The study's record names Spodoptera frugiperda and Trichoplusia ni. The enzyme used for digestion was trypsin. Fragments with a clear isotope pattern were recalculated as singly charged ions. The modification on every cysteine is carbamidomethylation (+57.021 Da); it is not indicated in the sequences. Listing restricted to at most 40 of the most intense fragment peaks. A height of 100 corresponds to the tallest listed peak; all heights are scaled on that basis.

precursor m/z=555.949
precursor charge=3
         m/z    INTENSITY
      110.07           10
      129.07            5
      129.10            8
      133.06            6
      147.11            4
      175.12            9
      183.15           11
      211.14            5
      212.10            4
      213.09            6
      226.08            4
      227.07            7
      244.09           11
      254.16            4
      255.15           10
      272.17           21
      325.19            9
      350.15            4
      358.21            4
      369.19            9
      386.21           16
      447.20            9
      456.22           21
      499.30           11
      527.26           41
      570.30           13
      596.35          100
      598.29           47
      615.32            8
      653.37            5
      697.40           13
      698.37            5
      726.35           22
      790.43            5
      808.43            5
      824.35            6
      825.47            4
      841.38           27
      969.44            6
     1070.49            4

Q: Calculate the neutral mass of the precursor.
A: Applying (m/z − 1.00728) × 3 yields 1664.825 Da.

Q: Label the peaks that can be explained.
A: y1 175.12, y2 272.17, y3 386.21, y4 499.30, y5 596.35, y6 697.40, y10^2 570.30, b2 254.16, b4 456.22, b5 527.26, b6 598.29, b7 726.35, b8 841.38, b9 969.44, b10 1070.49, y2-17 255.15, y3-17 369.19, y7-17 808.43, b8-17 824.35, int PI-28 183.15, int PI 211.14, int NP 212.10, int QD 244.09, int PIN 325.19

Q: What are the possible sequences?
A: RPSDAAQDQTPINPR, firm, 99%

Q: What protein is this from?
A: Trifunctional enzyme subunit alpha, mitochondrial (SFRICE_012234, A0A2H1WAM2, Spodoptera frugiperda), residues 432 to 446 (shared; other genes: 1).